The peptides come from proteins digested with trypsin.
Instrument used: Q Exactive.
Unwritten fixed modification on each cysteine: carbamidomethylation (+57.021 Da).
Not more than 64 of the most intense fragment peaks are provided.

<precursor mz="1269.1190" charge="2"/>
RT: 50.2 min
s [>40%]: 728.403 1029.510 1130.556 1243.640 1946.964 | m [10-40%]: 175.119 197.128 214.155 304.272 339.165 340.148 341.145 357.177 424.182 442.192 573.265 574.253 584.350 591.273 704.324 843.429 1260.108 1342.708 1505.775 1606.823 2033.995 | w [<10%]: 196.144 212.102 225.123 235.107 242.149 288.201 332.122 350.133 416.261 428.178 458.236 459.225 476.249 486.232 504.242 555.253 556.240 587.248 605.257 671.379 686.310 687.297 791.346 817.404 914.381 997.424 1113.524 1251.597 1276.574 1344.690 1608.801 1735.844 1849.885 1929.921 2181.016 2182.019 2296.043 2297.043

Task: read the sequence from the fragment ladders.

Taking the precursor at m/z 1269.1190 with its charge of 2+, we get a neutral mass of 2536.223 Da.

y ions read from the C-terminal end; the starting point is water plus a proton (19.018):
y1 175.119: +156.101 = R
y2 288.201: +113.082 = L/I
y3 416.261: +128.060 = Q
y5 584.350: +168.089 = a gap that fits A + P (order open)
y6 671.379: +87.029 = S
y7 728.403: +57.024 = G
y8 843.429: +115.026 = D
y9 1029.510: +186.081 = W
y10 1130.556: +101.046 = T
y11 1243.640: +113.084 = L/I
y12 1342.708: +99.068 = V
y13 1505.775: +163.067 = Y
y14 1606.823: +101.048 = T
y? 1946.964: +340.141 = a stretch of undetermined residues
y? 2033.995: +87.031 = S
Gap between the last y ion and the whole peptide (MH+): 503.24 = a stretch of undetermined residues

b series, reading in from the N-terminus, initial value a proton (1.007):
b2 242.149: +241.142 = a gap that fits L/I + Q (order open)
b3 357.177: +115.028 = D
b4 504.242: +147.065 = F
b5 591.273: +87.031 = S

Combined: [241.142 Da]DFS[340.141 Da]TYVLTWDGS[168.089 Da]QLR. These steps give only the mass of each gap. L is written for L/I.

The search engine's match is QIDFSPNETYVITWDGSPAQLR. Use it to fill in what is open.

241.142 = QI (calculated 241.143)
340.141 = PNE (calculated 340.138)
168.089 = PA (calculated 168.090)
Its calculated mass is 2536.223 Da, and the precursor gives 2536.223.

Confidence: 99%
Peaks accounted for: {"y10": 1130.556, "y7": 728.403, "y11": 1243.640, "y17": 1946.964, "y9": 1029.510, "y5": 584.350, "y8": 843.429, "y12": 1342.708, "y13": 1505.775, "PNE internal": 341.145, "y14": 1606.823, "b3-H2O": 339.165, "y18": 2033.995, "a2": 214.155, "b3": 357.177, "PNET internal": 442.192, "p-H2O²⁺": 1260.108, "b5-NH3": 574.253, "PNETYV internal": 704.324, "b3-NH3": 340.148, "b5-H2O": 573.265, "y1": 175.119, "b5": 591.273, "b2": 242.149, "PNETY internal": 605.257, "b8-NH3": 914.381, "FS internal": 235.107, "PN internal": 212.102, "DFS internal": 350.133, "y6": 671.379, "y15": 1735.844, "b4-H2O": 486.232, "y2": 288.201, "b4": 504.242, "y16": 1849.885, "y17-NH3": 1929.921, "b11-H2O": 1276.574, "y10-NH3": 1113.524, "a4": 476.249, "b2-NH3": 225.123, "SPNE internal": 428.178, "DFS-H2O internal": 332.122, "y3": 416.261}